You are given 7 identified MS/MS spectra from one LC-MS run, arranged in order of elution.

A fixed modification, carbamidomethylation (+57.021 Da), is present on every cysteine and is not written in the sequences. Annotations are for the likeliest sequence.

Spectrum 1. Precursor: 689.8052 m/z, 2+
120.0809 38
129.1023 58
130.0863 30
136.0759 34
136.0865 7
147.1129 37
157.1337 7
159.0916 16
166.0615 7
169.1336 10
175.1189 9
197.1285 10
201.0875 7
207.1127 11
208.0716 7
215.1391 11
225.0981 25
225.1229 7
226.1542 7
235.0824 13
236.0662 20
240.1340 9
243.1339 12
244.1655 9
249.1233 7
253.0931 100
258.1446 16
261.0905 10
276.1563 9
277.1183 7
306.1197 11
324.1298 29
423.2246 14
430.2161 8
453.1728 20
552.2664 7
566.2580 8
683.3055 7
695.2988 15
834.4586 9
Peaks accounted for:
m/z 147.11: y1
m/z 276.16: y2
m/z 423.22: y3
m/z 552.27: y4
m/z 683.31: y5
m/z 253.09: b2
m/z 324.13: b3
m/z 453.17: b4
m/z 566.26: b5
m/z 695.30: b6
m/z 129.10: y1-H2O
m/z 130.09: y1-NH3
m/z 258.14: y2-H2O
m/z 235.08: b2-H2O
m/z 306.12: b3-H2O
m/z 225.10: a2
m/z 201.09: internal AE
m/z 215.14: internal EI-CO
m/z 225.12: internal EI-H2O
m/z 243.13: internal EI
m/z 249.12: internal EF-CO
m/z 261.09: internal EM
m/z 277.12: internal EF
m/z 120.08: immonium F
Suggested sequence: DHAEIEMEFEK as its M+1 isotope, almost certain
Calculated monoisotopic mass: 1376.5918 Da; Protein match: Phospholipase C/D domain-containing protein (TDE_1263, Q73N92); Residues: 100-110; Measured neutral mass: 1377.596 Da (M+1 peak)

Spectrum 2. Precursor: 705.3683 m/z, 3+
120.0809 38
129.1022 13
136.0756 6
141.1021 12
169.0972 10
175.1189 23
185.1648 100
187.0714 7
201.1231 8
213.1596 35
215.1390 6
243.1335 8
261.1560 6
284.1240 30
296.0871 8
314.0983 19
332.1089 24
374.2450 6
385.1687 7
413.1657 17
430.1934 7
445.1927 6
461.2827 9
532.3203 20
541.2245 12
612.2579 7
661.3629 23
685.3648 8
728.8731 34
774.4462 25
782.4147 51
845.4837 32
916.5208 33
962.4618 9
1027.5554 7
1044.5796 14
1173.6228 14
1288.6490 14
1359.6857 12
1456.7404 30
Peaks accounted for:
m/z 175.12: y1
m/z 461.28: y4
m/z 532.32: y5
m/z 661.36: y6
m/z 774.45: y7
m/z 845.48: y8
m/z 916.52: y9
m/z 1044.58: y10
m/z 1173.62: y11
m/z 1288.65: y12
m/z 1359.69: y13
m/z 1456.74: y14
m/z 728.87: y14++
m/z 213.16: b2
m/z 1027.56: y10-NH3
m/z 185.16: a2
m/z 141.10: internal PA-CO
m/z 169.10: internal PA
m/z 187.07: internal AD
m/z 215.14: internal IE-CO
m/z 243.13: internal IE
m/z 284.12: internal PAD
m/z 314.10: internal ESD-H2O
m/z 332.11: internal ESD
m/z 413.17: internal PADE
m/z 445.19: internal IESD
m/z 541.22: internal PADEQ
m/z 612.26: internal PADEQA
Suggested sequence: VIESDLPADEQAALEASAKR as its M+1 isotope, almost certain
Calculated monoisotopic mass: 2112.0699 Da; Protein match: L-lactate dehydrogenase (ldh, P62056); Residues: 287-306; Measured neutral mass: 2113.083 Da (M+1 peak)

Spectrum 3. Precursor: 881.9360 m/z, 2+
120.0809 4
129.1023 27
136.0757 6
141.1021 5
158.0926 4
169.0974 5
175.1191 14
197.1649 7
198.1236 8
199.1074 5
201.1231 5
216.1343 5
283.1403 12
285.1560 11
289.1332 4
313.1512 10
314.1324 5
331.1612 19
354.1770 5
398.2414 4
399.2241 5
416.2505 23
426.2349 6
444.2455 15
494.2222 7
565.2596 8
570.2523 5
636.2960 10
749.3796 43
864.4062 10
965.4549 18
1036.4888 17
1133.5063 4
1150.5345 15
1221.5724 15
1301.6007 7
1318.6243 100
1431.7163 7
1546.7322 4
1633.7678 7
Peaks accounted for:
m/z 175.12: y1
m/z 494.22: y4
m/z 565.26: y5
m/z 636.30: y6
m/z 749.38: y7
m/z 864.41: y8
m/z 965.45: y9
m/z 1036.49: y10
m/z 1150.53: y11
m/z 1221.57: y12
m/z 1318.62: y13
m/z 1431.72: y14
m/z 1546.73: y15
m/z 1633.77: y16
m/z 216.13: b2
m/z 331.16: b3
m/z 444.25: b4
m/z 158.09: y1-NH3
m/z 289.13: y2-NH3
m/z 1133.51: y11-NH3
m/z 1301.60: y13-NH3
m/z 198.12: b2-H2O
m/z 199.11: b2-NH3
m/z 313.15: b3-H2O
m/z 314.13: b3-NH3
m/z 426.23: b4-H2O
m/z 416.25: a4
m/z 141.10: internal PA-CO
m/z 169.10: internal PA
m/z 283.14: internal PAN
m/z 354.18: internal PANA
m/z 570.25: internal PANATD
Suggested sequence: KSDLPANATDLAAGMMR as its M+1 isotope, almost certain
Calculated monoisotopic mass: 1760.8549 Da; Protein match: Lipoprotein (TDE_1190, Q73NG3); Residues: 85-101; Measured neutral mass: 1761.857 Da (M+1 peak)

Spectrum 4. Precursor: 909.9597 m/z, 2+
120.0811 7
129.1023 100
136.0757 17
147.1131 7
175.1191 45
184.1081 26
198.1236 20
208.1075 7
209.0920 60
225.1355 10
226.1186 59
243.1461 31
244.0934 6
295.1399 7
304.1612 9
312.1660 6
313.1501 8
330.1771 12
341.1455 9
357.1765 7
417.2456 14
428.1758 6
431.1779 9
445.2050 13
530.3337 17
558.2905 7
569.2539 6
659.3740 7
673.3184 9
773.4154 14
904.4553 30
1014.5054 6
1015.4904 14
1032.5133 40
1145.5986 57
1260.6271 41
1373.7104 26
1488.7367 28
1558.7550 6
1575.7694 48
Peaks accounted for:
m/z 175.12: y1
m/z 304.16: y2
m/z 417.25: y3
m/z 530.33: y4
m/z 659.37: y5
m/z 773.42: y6
m/z 904.46: y7
m/z 1032.51: y8
m/z 1145.60: y9
m/z 1260.63: y10
m/z 1373.71: y11
m/z 1488.74: y12
m/z 1575.77: y13
m/z 243.15: b2
m/z 330.18: b3
m/z 445.21: b4
m/z 558.29: b5
m/z 673.32: b6
m/z 1014.51: y8-H2O
m/z 1015.49: y8-NH3
m/z 1558.76: y13-NH3
m/z 225.14: b2-H2O
m/z 226.12: b2-NH3
m/z 312.17: b3-H2O
m/z 313.15: b3-NH3
m/z 428.18: b4-NH3
m/z 244.09: internal NE
m/z 357.18: internal DIQ
m/z 431.18: internal SDLD
Suggested sequence: NKSDLDIQMNEILER as its M+1 isotope, almost certain
Calculated monoisotopic mass: 1816.8989 Da; Protein match: DNA-directed RNA polymerase subunit beta' (rpoC, Q73JJ8); Residues: 1384-1398; Measured neutral mass: 1817.905 Da (M+1 peak)

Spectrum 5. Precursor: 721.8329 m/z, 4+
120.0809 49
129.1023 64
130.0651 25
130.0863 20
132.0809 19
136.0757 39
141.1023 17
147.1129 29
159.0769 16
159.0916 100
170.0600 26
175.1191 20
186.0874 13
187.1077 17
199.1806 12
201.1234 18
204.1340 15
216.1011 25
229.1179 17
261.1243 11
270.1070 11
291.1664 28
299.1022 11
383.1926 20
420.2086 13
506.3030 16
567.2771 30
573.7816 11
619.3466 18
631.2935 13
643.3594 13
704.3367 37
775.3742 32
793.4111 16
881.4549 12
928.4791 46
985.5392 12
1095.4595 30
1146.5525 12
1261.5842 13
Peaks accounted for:
m/z 147.11: y1
m/z 204.13: y2
m/z 291.17: y3
m/z 420.21: y4
m/z 567.28: y5
m/z 704.34: y6
m/z 775.37: y7
m/z 1146.55: y11
m/z 573.78: y11++
m/z 1261.58: y12
m/z 631.29: y12++
m/z 159.08: b2
m/z 1095.46: b10
m/z 129.10: y1-H2O
m/z 130.09: y1-NH3
m/z 187.11: y2-NH3
m/z 120.08: immonium F
m/z 136.08: immonium Y
m/z 159.09: immonium W
Suggested sequence: ASTENDKYADVIWEDSGNLAHFESGK as its M+1 isotope, highly likely
Calculated monoisotopic mass: 2882.2995 Da; Protein match: Flagellar hook-associated protein 1 (flgK, Q73K70); Residues: 256-281; Measured neutral mass: 2883.302 Da (M+1 peak)

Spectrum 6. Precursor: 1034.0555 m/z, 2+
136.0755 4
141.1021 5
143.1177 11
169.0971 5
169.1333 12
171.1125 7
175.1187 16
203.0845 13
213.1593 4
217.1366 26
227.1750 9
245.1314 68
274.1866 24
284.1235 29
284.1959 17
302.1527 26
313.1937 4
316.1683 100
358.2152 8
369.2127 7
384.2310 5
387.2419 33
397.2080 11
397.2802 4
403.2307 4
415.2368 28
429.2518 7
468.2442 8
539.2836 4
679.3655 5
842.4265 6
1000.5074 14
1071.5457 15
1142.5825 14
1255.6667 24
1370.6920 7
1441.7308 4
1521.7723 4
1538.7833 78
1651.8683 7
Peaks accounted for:
m/z 175.12: y1
m/z 274.19: y2
m/z 403.23: y3
m/z 1000.51: y8
m/z 1071.55: y9
m/z 1142.58: y10
m/z 1255.67: y11
m/z 1370.69: y12
m/z 1441.73: y13
m/z 1538.78: y14
m/z 1651.87: y15
m/z 245.13: b2
m/z 316.17: b3
m/z 415.24: b4
m/z 217.14: a2
m/z 387.24: a4
m/z 141.10: internal PA-CO
m/z 143.12: internal AV-CO
m/z 169.10: internal PA
m/z 171.11: internal AV
m/z 203.08: internal MA
m/z 213.16: internal VI
m/z 284.12: internal PAD
m/z 284.20: internal AVI
m/z 302.15: internal MAV
m/z 397.21: internal IPAD
m/z 468.24: internal PADLA
m/z 539.28: internal PADLAA
m/z 136.08: immonium Y
Suggested sequence: LMAVIPADLAAGTYYIEVR as its M+1 isotope, almost certain
Calculated monoisotopic mass: 2065.0918 Da; Protein match: Uncharacterized protein (TDE_1247, Q73NA8); Residues: 196-214; Measured neutral mass: 2066.096 Da (M+1 peak)

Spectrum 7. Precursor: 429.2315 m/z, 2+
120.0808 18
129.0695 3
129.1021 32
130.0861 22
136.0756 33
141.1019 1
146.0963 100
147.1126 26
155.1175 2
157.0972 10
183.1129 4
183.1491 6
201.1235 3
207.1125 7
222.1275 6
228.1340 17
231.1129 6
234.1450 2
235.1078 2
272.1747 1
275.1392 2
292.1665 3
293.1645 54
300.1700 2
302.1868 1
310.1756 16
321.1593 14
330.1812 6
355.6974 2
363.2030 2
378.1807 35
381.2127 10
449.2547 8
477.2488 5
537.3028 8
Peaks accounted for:
m/z 147.11: y1
m/z 310.18: y2
m/z 381.21: y3
m/z 537.30: y5
m/z 321.16: b2
m/z 378.18: b3
m/z 477.25: b4
m/z 129.10: y1-H2O
m/z 130.09: y1-NH3
m/z 292.17: y2-H2O
m/z 363.20: y3-H2O
m/z 146.10: a1
m/z 293.16: a2
m/z 449.25: a4
m/z 157.10: internal GV
m/z 207.11: internal AY-CO
m/z 228.13: internal GVA
m/z 235.11: internal AY
m/z 120.08: immonium F
m/z 136.08: immonium Y
Suggested sequence: (+26.02)-FFGVAYK, highly likely
Calculated monoisotopic mass: 856.4483 Da; Protein match: Major outer sheath protein (TDE_0405, F7IWF6); Residues: 483-489; Measured neutral mass: 856.448 Da

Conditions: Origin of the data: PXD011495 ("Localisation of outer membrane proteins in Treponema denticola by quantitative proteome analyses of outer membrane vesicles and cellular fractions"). This one is from Treponema denticola ATCC 35405. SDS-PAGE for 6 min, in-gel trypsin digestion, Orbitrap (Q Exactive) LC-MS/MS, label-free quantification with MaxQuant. The sample: strain: ATCC 35405. Digestion enzyme: trypsin. The spectra were recorded on Q Exactive.